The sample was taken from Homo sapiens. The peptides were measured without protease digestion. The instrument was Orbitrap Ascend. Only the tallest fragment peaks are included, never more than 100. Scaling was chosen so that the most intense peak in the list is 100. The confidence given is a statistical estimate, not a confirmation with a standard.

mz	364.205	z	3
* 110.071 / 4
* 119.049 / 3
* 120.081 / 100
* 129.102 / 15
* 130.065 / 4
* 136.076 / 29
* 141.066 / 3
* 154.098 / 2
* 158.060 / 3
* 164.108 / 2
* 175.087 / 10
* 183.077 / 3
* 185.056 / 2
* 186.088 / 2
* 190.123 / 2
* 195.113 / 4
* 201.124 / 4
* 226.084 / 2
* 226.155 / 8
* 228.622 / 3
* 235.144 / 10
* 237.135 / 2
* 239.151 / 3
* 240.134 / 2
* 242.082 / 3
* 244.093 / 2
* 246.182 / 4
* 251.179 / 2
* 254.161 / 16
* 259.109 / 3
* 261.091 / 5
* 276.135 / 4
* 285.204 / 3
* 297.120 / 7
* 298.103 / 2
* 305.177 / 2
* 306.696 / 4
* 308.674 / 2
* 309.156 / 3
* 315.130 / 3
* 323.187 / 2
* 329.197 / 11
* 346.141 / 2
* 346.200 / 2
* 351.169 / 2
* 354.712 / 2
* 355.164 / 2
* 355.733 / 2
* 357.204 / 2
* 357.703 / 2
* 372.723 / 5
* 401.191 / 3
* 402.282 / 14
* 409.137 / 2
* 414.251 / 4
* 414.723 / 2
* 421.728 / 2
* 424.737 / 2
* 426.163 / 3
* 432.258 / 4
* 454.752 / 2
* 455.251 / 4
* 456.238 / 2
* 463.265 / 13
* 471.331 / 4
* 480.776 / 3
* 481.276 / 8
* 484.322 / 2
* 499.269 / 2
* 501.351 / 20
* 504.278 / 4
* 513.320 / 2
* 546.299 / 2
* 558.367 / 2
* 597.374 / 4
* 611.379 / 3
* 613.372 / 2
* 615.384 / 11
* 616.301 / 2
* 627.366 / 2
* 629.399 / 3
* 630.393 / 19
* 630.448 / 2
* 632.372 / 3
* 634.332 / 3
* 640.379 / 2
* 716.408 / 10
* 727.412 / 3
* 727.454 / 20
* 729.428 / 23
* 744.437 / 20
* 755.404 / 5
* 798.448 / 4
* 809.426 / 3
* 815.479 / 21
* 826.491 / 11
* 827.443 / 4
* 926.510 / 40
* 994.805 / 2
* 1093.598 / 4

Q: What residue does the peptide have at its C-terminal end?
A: That is valine (V).

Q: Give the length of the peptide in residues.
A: It has 9 residues.

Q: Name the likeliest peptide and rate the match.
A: {"FQANEVRKV": "confident"}

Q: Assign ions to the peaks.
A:
120.081 → immonium F
186.088 → int AN
226.084 → int NE-H2O
244.093 → int NE
246.182 → y2
251.179 → y4++
259.109 → b2-NH3
276.135 → b2
285.204 → int RK
297.120 → int ANE-H2O
306.696 → y5-H2O++
315.130 → int ANE
372.723 → y6++
402.282 → y3
463.265 → y8-H2O++
484.322 → y4-NH3
501.351 → y4
613.372 → y5-NH3
630.393 → y5
727.412 → y6-NH3
744.437 → y6
798.448 → y7-NH3
815.479 → y7
926.510 → y8-NH3

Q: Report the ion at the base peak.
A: m/z 120.081 is assigned as immonium F, that is, the immonium ion of phenylalanine.